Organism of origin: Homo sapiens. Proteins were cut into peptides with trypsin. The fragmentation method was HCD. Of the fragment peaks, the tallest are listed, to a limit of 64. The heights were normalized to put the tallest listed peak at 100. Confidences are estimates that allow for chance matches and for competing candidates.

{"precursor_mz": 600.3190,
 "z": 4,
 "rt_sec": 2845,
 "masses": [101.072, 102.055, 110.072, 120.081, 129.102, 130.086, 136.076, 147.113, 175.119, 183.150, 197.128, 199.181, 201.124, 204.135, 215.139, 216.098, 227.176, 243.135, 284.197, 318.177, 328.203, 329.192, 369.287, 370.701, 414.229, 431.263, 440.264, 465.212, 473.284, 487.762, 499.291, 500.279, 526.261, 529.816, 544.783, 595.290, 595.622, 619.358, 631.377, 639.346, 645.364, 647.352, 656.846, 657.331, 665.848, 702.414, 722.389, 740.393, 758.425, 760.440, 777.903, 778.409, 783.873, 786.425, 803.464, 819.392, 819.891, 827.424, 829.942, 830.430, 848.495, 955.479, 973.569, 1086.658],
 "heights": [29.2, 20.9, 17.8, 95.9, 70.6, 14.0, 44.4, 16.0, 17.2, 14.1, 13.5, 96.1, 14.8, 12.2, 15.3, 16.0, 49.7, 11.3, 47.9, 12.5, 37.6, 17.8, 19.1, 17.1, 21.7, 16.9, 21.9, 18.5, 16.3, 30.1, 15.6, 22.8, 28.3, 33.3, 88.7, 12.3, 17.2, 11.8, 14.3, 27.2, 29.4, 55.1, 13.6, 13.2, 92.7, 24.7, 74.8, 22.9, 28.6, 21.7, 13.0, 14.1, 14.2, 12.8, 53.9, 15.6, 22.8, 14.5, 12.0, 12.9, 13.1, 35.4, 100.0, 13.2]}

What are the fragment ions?
101.072 is imm. Q, 102.055 is imm. E, 120.081 is imm. F, 175.119 is y1, 328.203 is y6^2, 329.192 is y3, 370.701 is b7^2, 414.229 is y8^2, 487.762 is y9^2, 526.261 is b5, 544.783 is y10^2, 639.346 is b6, 656.846 is y12-H2O^2, 657.331 is y12-NH3^2, 665.848 is y12^2, 722.389 is y13^2, 740.393 is b7, 777.903 is b14-NH3^2, 778.409 is b14-NH3^2 isotope, 786.425 is y14^2, 827.424 is b8, 829.942 is y15^2, 955.479 is b9

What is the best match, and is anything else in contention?
1. KPANDITSQLEINFGDLGRPGR [near certain]

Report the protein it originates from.
SERPINE1 mRNA-binding protein 1 (SERBP1, Q8NC51), residues 346 to 367.

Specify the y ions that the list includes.
y1, y3, y6, y8, y9, y10, y12, y13, y14 and y15.

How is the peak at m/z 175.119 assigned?
It is y1 at m/z 175.119: the last residue (R), charge 1+.